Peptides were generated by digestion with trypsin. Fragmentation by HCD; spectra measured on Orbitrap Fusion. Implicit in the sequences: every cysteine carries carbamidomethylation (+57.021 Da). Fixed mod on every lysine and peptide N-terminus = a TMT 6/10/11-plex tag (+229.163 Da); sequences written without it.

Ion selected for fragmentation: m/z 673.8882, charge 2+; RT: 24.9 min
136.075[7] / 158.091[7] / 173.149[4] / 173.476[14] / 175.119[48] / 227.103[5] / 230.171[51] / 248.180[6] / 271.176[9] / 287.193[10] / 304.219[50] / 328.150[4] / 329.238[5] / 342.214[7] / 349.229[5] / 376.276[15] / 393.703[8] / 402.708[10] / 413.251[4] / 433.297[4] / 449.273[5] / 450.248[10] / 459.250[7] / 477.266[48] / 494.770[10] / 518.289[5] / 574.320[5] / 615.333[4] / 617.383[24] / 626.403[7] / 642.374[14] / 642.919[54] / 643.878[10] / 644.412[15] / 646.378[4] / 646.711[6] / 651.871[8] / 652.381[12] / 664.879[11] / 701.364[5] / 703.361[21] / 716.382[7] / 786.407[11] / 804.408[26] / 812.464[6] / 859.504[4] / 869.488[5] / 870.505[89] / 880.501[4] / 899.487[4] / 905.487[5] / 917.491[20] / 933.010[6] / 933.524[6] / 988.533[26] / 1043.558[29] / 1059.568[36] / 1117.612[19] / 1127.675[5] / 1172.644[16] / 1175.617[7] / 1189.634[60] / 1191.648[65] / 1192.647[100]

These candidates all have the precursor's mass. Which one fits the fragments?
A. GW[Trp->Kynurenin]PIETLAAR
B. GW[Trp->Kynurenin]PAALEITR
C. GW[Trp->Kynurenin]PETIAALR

C = GW[Trp->Kynurenin]PETIAALR. How many b and y ions does each candidate match? 7 for A, 8 for B and 12 for C.

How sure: strong
Labelled peaks:
158.091: y1-NH3
175.119: y1
227.103: internal-PE
230.171: cleaved tag
271.176: y2-NH3
287.193: b1
328.150: internal-PET
342.214: y3-NH3
413.251: y4-NH3
449.273: a2
459.250: b2-H2O
477.266: b2
574.320: b3
626.403: y6-H2O
644.412: y6
664.879: precursor-H2O++
703.361: b4
786.407: b5-H2O
804.408: b5
870.505: y8
899.487: b6-H2O
917.491: b6
988.533: b7
1043.558: y9-NH3
1059.568: b8
1172.644: b9